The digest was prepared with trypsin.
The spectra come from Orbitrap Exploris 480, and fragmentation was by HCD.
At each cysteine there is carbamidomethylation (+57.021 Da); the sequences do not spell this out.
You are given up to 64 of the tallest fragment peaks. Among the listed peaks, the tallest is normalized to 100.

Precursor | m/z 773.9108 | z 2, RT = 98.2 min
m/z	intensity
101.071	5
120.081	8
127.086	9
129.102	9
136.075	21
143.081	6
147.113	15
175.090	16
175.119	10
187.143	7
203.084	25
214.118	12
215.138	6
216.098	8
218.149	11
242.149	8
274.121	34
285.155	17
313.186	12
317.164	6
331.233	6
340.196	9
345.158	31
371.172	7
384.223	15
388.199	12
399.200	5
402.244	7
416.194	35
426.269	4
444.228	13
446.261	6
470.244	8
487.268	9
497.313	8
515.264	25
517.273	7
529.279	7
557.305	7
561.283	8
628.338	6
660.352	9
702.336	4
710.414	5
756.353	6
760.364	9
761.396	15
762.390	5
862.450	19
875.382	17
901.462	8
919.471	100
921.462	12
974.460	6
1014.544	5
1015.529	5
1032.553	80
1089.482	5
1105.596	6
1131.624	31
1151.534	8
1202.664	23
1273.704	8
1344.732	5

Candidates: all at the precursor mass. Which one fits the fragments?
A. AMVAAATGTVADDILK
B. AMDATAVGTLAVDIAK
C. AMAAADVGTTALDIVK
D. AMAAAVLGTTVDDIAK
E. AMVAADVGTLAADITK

Candidate D. Matches among the b and y ions: 6 for A, 6 for B, 9 for C, 19 for D and 4 for E.

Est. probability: 99%
Peak annotations:
147.113,y1
218.149,y2
331.233,y3
446.261,y4
561.283,y5
660.352,y6
761.396,y7
862.450,y8
919.471,y9
1032.553,y10
1131.624,y11
1202.664,y12
1273.704,y13
1344.732,y14
203.084,b2
274.121,b3
345.158,b4
416.194,b5
515.264,b6
129.102,y1-H2O
901.462,y9-H2O
1014.544,y10-H2O
1015.529,y10-NH3
557.305,y11-H2O++
175.090,a2
317.164,a4
388.199,a5
487.268,a6
143.081,int AA
214.118,int AAA
242.149,int AAV
313.186,int AAAV